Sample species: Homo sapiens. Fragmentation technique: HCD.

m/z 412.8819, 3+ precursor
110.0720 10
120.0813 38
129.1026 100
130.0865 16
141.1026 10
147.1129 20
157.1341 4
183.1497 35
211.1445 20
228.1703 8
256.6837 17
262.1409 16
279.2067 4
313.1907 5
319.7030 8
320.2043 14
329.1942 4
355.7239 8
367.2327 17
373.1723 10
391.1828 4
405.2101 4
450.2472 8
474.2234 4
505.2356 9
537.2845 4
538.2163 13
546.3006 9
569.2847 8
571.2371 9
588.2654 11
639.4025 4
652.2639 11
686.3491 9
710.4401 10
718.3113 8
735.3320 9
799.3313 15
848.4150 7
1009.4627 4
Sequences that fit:
1) VKPLFNM[Oxidation]EDK - 0.99
Mods: oxidation on M7
Formula: C55H89N13O17S
Calculated mass: 1235.6220 Da
Share of listed intensity explained: 62%
Protein: Bleomycin hydrolase (BLMH, Q13867)
Location: 258-267
Precursor neutral mass: 1235.624 Da
Order taken from the database: P3-L4
Peak assignments:
  147.1129 y1
  262.1409 y2
  391.1828 y3
  538.2163 y4
  652.2639 y5
  799.3313 y6
  1009.4627 y8
  505.2356 y8++
  569.2847 y9++
  228.1703 b2
  129.1026 y1-H2O
  130.0865 y1-NH3
  373.1723 y3-H2O
  474.2234 y4-CH4SO
  588.2654 y5-CH4SO
  735.3320 y6-CH4SO
  848.4150 y7-CH4SO
  537.2845 y9-CH4SO++
  211.1445 b2-NH3
  120.0813 imm F